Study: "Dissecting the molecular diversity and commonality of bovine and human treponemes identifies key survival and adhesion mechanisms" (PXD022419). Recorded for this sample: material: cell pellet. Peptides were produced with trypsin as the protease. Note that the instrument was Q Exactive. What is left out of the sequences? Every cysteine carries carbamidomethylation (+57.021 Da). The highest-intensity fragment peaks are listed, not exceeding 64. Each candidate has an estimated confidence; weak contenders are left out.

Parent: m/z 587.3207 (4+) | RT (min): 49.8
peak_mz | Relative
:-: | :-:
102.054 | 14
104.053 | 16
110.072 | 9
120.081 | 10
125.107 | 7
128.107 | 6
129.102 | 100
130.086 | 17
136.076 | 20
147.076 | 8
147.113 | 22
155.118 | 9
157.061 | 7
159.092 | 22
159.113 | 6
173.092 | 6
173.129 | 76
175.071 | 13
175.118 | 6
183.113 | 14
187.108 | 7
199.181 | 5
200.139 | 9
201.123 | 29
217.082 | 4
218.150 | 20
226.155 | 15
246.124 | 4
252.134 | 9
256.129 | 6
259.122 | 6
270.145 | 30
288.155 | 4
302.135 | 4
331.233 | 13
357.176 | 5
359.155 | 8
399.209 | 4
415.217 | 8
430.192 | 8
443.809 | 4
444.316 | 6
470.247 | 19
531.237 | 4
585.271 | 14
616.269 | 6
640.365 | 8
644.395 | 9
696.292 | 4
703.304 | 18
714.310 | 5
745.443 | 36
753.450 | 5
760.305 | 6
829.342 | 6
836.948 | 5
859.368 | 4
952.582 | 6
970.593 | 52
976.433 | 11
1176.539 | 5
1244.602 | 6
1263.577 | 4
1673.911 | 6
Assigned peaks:
m/z 147.11: y1
m/z 218.15: y2
m/z 331.23: y3
m/z 444.32: y4
m/z 644.40: y6
m/z 745.44: y7
m/z 970.59: y9
m/z 836.95: y15++
m/z 201.12: b2
m/z 288.16: b3
m/z 129.10: y1-H2O
m/z 130.09: y1-NH3
m/z 200.14: y2-H2O
m/z 952.58: y9-H2O
m/z 183.11: b2-H2O
m/z 270.15: b3-H2O
m/z 173.13: a2
m/z 147.08: int(SS-CO)
m/z 157.06: int(SS-H2O)
m/z 159.11: int(SV-CO)
m/z 173.09: int(TA)
m/z 175.07: int(SS)
m/z 187.11: int(SV)
m/z 226.16: int(PK)
m/z 302.14: int(TAE)
m/z 359.16: int(KDD)
m/z 415.22: int(TAEI)
m/z 430.19: int(AKDD)
m/z 640.37: int(PKTAEI)
m/z 102.05: immonium E
m/z 159.09: immonium W
Proposed sequence: LSSLSSVSWAKDDPKTAEILAK, 0.90
Formula: C104H172N26O35; Backbone bonds with an ion: 10 of 21; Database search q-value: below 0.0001; From protein: NAD nucleotidase (nadN, A0AAE6ISJ6); Position in protein: 348-369; Neutral mass: 2345.254 Da; Order not shown by the fragments: L1-S2, L4-V7, S8-D13, P14-K15, A17-E18